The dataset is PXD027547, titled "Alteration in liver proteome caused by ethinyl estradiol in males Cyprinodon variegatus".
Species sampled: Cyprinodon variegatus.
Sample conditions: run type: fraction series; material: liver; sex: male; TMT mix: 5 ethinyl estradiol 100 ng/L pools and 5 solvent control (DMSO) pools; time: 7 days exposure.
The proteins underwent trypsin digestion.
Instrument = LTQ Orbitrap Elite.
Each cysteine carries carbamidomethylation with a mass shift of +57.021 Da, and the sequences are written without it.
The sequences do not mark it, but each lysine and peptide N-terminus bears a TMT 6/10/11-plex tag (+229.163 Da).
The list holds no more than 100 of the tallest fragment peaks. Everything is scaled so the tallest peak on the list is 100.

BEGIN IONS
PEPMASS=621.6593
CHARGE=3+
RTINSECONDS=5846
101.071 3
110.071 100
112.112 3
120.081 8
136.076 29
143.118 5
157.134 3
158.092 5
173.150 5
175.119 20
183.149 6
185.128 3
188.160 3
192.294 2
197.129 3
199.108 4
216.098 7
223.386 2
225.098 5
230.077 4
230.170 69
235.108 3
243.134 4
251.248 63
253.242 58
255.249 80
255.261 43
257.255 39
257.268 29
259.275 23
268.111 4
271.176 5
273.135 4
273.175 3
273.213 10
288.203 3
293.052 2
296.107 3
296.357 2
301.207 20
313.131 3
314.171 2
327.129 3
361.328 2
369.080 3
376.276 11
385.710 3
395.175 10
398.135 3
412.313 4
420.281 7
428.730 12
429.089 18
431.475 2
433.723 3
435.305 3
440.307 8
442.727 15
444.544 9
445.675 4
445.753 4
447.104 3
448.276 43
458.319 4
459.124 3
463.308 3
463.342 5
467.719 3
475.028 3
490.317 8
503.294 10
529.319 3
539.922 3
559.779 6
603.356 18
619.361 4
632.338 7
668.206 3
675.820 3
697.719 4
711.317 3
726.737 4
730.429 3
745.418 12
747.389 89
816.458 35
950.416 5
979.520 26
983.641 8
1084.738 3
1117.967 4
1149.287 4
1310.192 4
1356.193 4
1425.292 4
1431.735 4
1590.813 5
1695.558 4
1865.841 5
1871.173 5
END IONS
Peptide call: AFPSDHYAIESQIR
Reliability: confident, 99%
Other candidates: none
PTMs: only the fixed ones; Calculated monoisotopic mass: 1861.9526 Da; Mass error: +1.9 ppm; Bonds covered: 10 of 13; Taxon: Cyprinodon variegatus; Observed mass: 1861.956 Da
Peak assignments: Q immonium at 101.071; H immonium at 110.071; F immonium at 120.081; Y immonium at 136.076; y1-NH3+ at 158.092; y1+ at 175.119; intact tag at 230.170; y2-NH3+ at 271.176; a1+ at 273.213; y2+ at 288.203; b1+ at 301.207; int AIE at 314.171; a2+ at 420.281; b6-H2O++ at 433.723; b6++ at 442.727; b2+ at 448.276; y4+ at 503.294; b8++ at 559.779; y5+ at 632.338; y6+ at 745.418; b5+ at 747.389; y7+ at 816.458; y8+ at 979.520